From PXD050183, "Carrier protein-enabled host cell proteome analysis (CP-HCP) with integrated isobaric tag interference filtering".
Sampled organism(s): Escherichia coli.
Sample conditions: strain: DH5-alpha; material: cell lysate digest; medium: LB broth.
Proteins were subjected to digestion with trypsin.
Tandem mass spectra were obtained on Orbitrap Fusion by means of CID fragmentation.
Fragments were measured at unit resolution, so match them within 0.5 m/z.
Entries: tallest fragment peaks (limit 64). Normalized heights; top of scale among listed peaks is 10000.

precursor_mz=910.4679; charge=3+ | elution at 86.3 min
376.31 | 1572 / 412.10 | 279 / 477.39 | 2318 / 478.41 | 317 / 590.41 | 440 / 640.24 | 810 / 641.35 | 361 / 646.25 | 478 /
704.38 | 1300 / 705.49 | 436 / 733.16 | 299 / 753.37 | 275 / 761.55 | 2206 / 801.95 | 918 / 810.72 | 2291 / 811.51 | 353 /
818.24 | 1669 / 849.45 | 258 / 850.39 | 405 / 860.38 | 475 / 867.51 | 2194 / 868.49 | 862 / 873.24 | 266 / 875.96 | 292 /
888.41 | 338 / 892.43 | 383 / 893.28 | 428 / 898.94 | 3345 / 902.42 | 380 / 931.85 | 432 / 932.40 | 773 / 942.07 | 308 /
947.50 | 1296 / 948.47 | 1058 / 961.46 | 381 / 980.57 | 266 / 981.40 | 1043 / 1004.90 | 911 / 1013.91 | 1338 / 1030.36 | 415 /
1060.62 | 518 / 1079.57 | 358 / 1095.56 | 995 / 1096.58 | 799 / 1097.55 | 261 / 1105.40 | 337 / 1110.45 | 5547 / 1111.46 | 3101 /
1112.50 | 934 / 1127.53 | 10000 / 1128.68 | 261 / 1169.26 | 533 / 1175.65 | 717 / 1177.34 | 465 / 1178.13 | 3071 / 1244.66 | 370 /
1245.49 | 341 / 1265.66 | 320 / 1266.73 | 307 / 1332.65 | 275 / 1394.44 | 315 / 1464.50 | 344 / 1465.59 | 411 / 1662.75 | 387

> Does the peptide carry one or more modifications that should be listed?
Yes, modified as follows: a TMT 6/10/11-plex tag on the N-terminus and a TMT 6/10/11-plex tag on K20.

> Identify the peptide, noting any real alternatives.
[TMT6plex]-VNEDEMYPGEAGIDIYNLTK[TMT6plex]
How sure: very strong, 99%

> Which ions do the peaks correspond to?
376.31 y1, 477.39 y2, 478.41 y2 iso1, 590.41 y3, 704.38 y4, 705.49 y4 iso1, 761.55 b12 2+, 810.72 y13 2+, 818.24 b13 2+, 849.45 y5-H2O, 850.39 y5-NH3, 867.51 y5, 868.49 y5 iso1, 931.85 b15 2+, 947.50 b6, 980.57 y6, 1004.90 b16-H2O 2+ or b16-NH3 2+, 1013.91 b16 2+, 1079.57 y17 2+, 1095.56 y7, 1096.58 y7 iso1, 1110.45 b7, 1111.46 b7 iso1, 1127.53 b18 2+, 1265.66 y9, 1266.73 y9 iso1, 1464.50 b11